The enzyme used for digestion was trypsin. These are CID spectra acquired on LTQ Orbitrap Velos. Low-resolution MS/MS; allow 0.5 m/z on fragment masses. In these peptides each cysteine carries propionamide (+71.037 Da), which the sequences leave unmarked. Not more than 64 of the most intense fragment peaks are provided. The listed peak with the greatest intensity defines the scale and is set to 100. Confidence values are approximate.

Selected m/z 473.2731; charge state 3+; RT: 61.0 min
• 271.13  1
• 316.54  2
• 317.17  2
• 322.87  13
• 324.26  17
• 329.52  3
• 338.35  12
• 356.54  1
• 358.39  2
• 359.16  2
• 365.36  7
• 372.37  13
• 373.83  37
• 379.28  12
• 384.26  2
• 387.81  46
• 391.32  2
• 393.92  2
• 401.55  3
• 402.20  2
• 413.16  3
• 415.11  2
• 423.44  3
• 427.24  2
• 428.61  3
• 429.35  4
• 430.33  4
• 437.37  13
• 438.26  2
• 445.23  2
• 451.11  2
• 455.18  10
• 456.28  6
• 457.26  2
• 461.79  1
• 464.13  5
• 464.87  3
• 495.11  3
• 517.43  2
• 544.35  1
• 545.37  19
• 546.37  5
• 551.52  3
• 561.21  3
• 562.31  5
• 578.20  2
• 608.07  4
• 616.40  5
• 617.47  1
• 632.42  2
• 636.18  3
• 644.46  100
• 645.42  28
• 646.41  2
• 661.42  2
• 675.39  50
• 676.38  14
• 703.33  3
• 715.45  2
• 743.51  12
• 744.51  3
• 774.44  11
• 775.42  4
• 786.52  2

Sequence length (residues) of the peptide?
A total of 13 residues.

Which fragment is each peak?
{"317.17": "y3 +LGK", "430.33": "y4 +L", "545.37": "y5 +D", "644.46": "y6 +V", "322.87": "y6^2", "743.51": "y7 +V", "372.37": "y7^2", "562.31": "b5", "675.39": "b6 +I", "338.35": "b6^2", "774.44": "b7 +V", "387.81": "b7^2", "437.37": "b8^2 +V", "546.37": "y5 iso1", "645.42": "y6 iso1", "676.38": "b6 iso1", "744.51": "y7 iso1", "775.42": "b7 iso1"}

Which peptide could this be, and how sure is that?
{"FDKGNIVVDLLGK": "secure, 99%"}

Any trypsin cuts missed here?
1 skipped, after K3.

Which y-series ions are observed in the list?
y3, y4, y5, y6 and y7.

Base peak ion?
The peak at m/z 644.46 is the ion y6, which here means the last 6 residues (VDLLGK), charge 1+.

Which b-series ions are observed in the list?
b5, b6, b7 and b8.